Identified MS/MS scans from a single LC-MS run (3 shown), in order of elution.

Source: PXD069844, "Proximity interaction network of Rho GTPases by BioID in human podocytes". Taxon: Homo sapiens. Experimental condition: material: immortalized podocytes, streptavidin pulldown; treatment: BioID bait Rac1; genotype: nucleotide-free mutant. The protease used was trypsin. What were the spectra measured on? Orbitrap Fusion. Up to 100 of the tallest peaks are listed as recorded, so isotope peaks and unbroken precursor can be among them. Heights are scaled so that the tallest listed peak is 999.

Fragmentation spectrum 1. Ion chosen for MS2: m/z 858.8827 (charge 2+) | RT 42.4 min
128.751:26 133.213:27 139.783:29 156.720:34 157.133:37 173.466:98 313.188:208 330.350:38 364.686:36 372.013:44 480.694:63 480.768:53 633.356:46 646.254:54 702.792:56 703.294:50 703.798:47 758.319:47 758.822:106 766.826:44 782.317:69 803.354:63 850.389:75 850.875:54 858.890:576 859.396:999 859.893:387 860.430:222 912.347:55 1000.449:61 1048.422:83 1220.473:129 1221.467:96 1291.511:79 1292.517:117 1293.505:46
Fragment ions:
782.317: y7
1048.422: y9 +HE
1220.473: y11 +GD
1291.511: y12 +A
646.254: y12(2+)
702.792: y13(2+) +L
766.826: y14(2+) +Q
313.188: b3 +LAQ
758.319: y14-NH3(2+)
157.133: a2
850.389: p-NH3(2+)
858.890: p(2+)
703.294: y13(2+) isotope
703.798: y13(2+) 2nd isotope
859.396: p(2+) isotope
859.893: p(2+) 2nd isotope
1221.467: y11 isotope
1292.517: y12 isotope
Likeliest peptide: LAQLAGDHEC[+58.0055]GSSSQR
Probability correct: 90%
Error: -1.4 ppm | Bond coverage: 6 of 15

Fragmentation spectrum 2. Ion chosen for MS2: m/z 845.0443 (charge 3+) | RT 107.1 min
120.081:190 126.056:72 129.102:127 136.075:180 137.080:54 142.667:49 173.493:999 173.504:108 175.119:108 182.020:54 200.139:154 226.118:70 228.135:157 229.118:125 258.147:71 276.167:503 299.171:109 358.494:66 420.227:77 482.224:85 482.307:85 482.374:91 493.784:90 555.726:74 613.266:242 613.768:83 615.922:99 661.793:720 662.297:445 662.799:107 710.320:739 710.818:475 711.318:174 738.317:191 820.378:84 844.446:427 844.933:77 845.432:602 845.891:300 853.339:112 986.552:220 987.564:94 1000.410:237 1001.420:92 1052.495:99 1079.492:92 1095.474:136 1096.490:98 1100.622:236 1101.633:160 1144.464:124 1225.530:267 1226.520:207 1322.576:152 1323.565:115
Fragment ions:
175.119: y1 +R
276.167: y2 +T
738.317: y6
853.339: y7 +D
1000.410: y8 +F
1225.530: y10 +PQ
613.266: y10(2+)
1322.576: y11 +P
661.793: y11(2+)
710.320: y12(2+) +P
555.726: y9-H2O(2+)
200.139: int NI-CO
228.135: int NI
420.227: int PPPQ
120.081: immonium F
136.075: immonium Y
137.080: immonium Y isotope
613.768: y10(2+) isotope
662.297: y11(2+) isotope
662.799: y11(2+) 2nd isotope
710.818: y12(2+) isotope
711.318: y12(2+) 2nd isotope
1001.420: y8 isotope
Likeliest peptide: FTEGNITYTSPPPQFDSC[+58.0055]VDTR
Probability correct: 90%
Error: -0.2 ppm | Bond coverage: 8 of 21

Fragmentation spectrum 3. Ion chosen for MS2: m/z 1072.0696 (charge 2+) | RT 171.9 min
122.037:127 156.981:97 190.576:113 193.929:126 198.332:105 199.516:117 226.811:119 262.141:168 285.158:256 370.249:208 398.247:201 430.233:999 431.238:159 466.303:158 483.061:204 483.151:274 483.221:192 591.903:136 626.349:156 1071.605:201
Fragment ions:
262.141: y2 +DK
430.233: y4 +PA
285.158: b3 +IGN
398.247: b4 +I
626.349: b6 +LD
370.249: a4
431.238: y4 isotope
Likeliest peptide: IGNILDLC[+58.0055]TALSALSGIPADK
Probability correct: 90%
Error: +0.2 ppm | Bond coverage: 5 of 20